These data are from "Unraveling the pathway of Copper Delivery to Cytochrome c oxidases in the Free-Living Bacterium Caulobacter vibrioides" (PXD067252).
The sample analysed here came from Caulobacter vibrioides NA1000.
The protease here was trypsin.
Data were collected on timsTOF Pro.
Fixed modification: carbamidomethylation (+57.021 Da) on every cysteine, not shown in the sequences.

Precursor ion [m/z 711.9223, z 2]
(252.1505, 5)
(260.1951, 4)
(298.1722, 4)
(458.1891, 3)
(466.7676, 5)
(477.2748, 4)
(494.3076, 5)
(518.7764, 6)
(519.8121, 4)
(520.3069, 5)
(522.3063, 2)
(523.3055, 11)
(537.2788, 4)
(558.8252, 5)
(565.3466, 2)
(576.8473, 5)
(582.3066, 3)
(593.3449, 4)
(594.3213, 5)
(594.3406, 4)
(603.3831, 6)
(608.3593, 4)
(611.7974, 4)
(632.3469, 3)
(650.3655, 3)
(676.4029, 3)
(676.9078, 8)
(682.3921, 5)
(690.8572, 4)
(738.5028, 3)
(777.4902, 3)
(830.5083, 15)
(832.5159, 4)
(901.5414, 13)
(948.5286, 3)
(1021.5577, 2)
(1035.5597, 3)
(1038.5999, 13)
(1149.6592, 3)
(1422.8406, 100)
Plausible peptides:
- ATVLHAGGITNLKK | high
Molecular formula: C63H111N19O18
Precursor mass error: -3.8 ppm
Species: Caulobacter vibrioides
Measured neutral mass: 1421.830 Da
Residues whose order the peaks leave open: T2-L4, G8-I9, T10-N11, L12-K14
Matched peaks:
(252.1505, 5) ?
(260.1951, 4) ?
(298.1722, 4) ?
(458.1891, 3) ?
(466.7676, 5) ?
(477.2748, 4) ?
(494.3076, 5) a5
(518.7764, 6) ?
(519.8121, 4) y10^2
(520.3069, 5) ?
(522.3063, 2) b5
(523.3055, 11) ?
(537.2788, 4) ?
(558.8252, 5) ?
(565.3466, 2) a6
(576.8473, 5) ?
(582.3066, 3) ?
(593.3449, 4) b6
(594.3213, 5) ?
(594.3406, 4) ?
(603.3831, 6) y5
(608.3593, 4) ?
(611.7974, 4) ?
(632.3469, 3) b7-H2O
(650.3655, 3) b7
(676.4029, 3) y13^2
(676.9078, 8) ?
(682.3921, 5) ?
(690.8572, 4) ?
(738.5028, 3) ?
(777.4902, 3) ?
(830.5083, 15) y8
(832.5159, 4) ?
(901.5414, 13) y9
(948.5286, 3) ?
(1021.5577, 2) ?
(1035.5597, 3) b11
(1038.5999, 13) y10
(1149.6592, 3) ?
(1422.8406, 100) prec